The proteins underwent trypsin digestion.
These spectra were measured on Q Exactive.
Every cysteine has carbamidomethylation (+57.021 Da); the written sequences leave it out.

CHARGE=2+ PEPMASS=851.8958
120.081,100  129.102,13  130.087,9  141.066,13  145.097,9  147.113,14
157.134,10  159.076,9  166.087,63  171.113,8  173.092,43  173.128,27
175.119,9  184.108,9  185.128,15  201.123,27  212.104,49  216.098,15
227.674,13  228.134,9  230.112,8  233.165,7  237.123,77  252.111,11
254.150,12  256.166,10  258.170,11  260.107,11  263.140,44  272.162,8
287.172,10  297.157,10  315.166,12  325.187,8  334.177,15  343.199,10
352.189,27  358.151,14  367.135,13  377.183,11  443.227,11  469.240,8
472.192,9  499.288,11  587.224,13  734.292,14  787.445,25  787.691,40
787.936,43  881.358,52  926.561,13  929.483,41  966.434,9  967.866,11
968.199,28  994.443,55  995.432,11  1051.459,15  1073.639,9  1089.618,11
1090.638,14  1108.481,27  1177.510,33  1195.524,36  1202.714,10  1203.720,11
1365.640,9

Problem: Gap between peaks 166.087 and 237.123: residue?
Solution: Peak-to-peak difference 71.036; matches alanine (A), residue mass 71.037.

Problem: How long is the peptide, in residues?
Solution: The peptide is 16 residues long.

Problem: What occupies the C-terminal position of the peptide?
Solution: Phenylalanine, written F.

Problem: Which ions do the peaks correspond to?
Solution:
ion	m/z
y1+	166.09
y2+	237.12
b3+	358.15
b4+	472.19
b5+	587.22
b6+	734.29
b7+	881.36
b8+	994.44
b9+	1051.46
b10+	1108.48
b11+	1195.52
b13+	1365.64
y4-H2O+	377.18
b11-H2O+	1177.51
internal GTA-H2O	212.10
internal LGG	228.13
internal GTA	230.11
internal LGT-H2O	254.15
internal LGT	272.16
internal LGGS	315.17
internal LGTA	343.20
internal HND	367.14
immonium F	120.08

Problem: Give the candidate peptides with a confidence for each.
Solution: GYHNDFFLGGSLGTAF - 99%